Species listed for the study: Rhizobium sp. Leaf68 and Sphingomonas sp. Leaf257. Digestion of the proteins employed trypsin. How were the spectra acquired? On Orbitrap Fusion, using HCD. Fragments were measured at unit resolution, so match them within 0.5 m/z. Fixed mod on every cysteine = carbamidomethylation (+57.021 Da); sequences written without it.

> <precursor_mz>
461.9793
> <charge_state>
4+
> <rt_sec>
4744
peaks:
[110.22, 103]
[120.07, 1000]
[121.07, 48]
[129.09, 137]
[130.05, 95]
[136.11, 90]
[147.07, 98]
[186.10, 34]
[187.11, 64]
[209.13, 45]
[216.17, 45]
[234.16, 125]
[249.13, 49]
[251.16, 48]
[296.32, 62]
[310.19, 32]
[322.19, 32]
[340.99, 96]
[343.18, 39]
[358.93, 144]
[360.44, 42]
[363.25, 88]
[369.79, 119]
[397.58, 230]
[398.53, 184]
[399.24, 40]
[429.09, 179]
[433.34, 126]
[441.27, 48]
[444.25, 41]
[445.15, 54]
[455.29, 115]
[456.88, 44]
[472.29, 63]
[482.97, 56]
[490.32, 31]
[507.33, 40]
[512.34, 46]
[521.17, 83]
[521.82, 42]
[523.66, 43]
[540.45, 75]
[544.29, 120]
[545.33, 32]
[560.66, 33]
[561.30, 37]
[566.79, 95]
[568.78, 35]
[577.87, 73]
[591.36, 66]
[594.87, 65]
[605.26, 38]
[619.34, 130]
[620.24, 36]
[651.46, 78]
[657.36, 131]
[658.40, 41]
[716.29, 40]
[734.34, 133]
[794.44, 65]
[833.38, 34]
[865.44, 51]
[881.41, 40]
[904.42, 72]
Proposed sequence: FERGEFDVAHLFYSK
P(correct): 0.99
Precursor mass error: -0.7 ppm; Protein match: ATP synthase gamma chain (atpG, A0A7Y7UQJ3); Measured neutral mass: 1843.888 Da; Residues the ladder does not order: E2-G4, F12-Y13
Peak identities: 110.22 imm. H, 120.07 imm. F, 129.09 y1-H2O, 136.11 imm. Y, 147.07 y1, 216.17 y2-H2O, 234.16 y2, 249.13 a2, 310.19 b5^2, 433.34 y7^2 or b3, 441.27 b7^2, 472.29 b4-H2O, 482.97 y8^2, 490.32 b4, 540.45 y9^2, 544.29 y4, 545.33 y4 isotope, 566.79 y14^3, 594.87 b10^2, 619.34 b5, 620.24 b5 isotope, 651.46 b11^2, 657.36 y5, 658.40 y5 isotope, 794.44 y6, 865.44 y7, 881.41 b7